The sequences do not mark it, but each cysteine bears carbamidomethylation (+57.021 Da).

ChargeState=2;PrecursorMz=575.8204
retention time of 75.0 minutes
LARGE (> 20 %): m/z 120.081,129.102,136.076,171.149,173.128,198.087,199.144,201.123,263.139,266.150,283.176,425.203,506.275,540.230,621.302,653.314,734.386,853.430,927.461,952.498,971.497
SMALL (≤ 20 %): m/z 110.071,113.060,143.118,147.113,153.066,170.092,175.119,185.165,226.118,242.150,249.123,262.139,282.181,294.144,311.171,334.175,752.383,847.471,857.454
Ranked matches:
1) VVVTVLDYDK - 99%
Theoretical neutral mass: 1149.6281 Da
Explained intensity: 44%
Bond coverage: 8 of 9
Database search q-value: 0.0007
Termini: one end was not made by the enzyme
Residues the ladder does not order: none
Fragment assignments: y1 147.113, y2 262.139, y3 425.203, y4 540.230, y5 653.314, y6 752.383, y7 853.430, y8 952.498, b2 199.144, y1-H2O 129.102, a2 171.149, internal-VT-CO 173.128, internal-VT 201.123, imm Y 136.076

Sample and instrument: Taxon: Bos taurus. Experimental condition: material: rod outer segment membranes. Proteolytic enzyme: trypsin. Acquisition: HCD on Orbitrap Exploris 480.